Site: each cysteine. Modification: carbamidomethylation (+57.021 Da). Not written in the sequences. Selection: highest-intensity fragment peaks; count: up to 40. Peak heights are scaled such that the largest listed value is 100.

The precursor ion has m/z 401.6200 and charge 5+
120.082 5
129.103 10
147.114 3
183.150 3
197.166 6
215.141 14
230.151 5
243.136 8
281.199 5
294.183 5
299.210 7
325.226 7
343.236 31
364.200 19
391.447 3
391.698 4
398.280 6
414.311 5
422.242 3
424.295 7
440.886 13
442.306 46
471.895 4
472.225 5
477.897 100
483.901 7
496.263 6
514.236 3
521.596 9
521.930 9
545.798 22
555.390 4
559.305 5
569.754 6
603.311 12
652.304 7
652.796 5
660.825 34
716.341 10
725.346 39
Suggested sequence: KTLVIEDDVRFEHQFK, probability 0.99
Mods: none
Calculated mass: 2003.0476 Da
Precursor error: +8.0 ppm
Matched intensity: 67%
Backbone bonds with an ion: 12 of 15
Protein: Procollagen galactosyltransferase 2 (COLGALT2, Q8IYK4)
Location: 431-446
Species: Homo sapiens
Interpreted peaks:
- b_4, 442.306
- y_11^2, 725.346
- y_10^2, 660.825
- b_3, 343.236
- y_8^2, 545.798
- y_8^3, 364.200
- int. TL, 215.141
- y_10^3, 440.886
- y_9^2, 603.311
- y_1-18, 129.103
- y_11-18^2, 716.341
- y_12^3 iso1, 521.930
- y_12^3, 521.596
- int. IE, 243.136
- y_11^3, 483.901
- b_4-18, 424.295
- b_3-18, 325.226
- y_7^2, 496.263
- y_2, 294.183
- y_4, 559.305
- immonium F, 120.082
- b_2, 230.151
- a_4, 414.311
- b_5, 555.390
- y_3, 422.242
- y_1, 147.114

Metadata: In terms of species, the sample is from Homo sapiens. Fragmentation = HCD.